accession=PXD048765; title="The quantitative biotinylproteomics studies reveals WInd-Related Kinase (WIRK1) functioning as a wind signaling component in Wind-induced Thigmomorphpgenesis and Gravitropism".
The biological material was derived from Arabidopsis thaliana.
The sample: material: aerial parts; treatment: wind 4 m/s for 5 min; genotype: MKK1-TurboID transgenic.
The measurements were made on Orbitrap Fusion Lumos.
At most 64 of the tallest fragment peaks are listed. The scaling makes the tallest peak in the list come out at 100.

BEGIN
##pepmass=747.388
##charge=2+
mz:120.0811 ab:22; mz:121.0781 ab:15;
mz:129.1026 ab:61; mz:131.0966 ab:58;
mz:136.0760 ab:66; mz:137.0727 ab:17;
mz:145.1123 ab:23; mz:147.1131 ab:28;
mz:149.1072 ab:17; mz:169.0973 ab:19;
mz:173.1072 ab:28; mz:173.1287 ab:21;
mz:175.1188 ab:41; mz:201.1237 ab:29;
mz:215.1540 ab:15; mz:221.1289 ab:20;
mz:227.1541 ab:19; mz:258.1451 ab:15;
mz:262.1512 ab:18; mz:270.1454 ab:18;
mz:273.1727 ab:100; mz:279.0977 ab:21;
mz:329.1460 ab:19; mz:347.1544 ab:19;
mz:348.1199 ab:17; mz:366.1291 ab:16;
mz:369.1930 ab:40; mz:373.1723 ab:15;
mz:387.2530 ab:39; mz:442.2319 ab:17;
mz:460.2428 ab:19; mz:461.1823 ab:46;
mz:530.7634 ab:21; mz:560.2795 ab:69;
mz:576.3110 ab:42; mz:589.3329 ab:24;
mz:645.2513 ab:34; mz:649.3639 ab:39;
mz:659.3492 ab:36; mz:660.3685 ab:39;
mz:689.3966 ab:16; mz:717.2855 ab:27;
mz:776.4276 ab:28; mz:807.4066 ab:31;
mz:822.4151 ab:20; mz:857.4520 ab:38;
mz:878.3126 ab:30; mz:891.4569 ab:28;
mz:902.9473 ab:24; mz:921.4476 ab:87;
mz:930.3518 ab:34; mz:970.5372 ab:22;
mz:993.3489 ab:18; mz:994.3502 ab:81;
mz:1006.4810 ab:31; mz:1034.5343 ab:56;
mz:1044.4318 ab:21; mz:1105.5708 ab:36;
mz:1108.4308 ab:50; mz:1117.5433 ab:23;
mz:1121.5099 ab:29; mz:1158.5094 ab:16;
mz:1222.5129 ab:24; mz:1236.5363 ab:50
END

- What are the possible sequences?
  - ISSTALNM[+15.9949]ASEVVR	0.99

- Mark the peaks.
  a_2 = 173.1287, y_1 = 175.1188, b_2 = 201.1237, b_3-18 = 270.1454, internal SSTA = 347.1544, b_5-18 = 442.2319, b_5 = 460.2428, y_5 = 589.3329, y_6 = 660.3685, y_7 = 807.4066, y_8-64 = 857.4520, y_8 = 921.4476, y_9-64 = 970.5372, y_9 = 1034.5343, y_10 = 1105.5708, b_11 = 1121.5099

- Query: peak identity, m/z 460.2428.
  Assignment for m/z 460.2428: b_5, i.e. the first 5 residues (ISSTA), charge 1+.

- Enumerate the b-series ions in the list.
  b2, b5 and b11.

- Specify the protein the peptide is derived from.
  COP1-interacting protein 7 (CIP7, O80386), residues 485 to 498.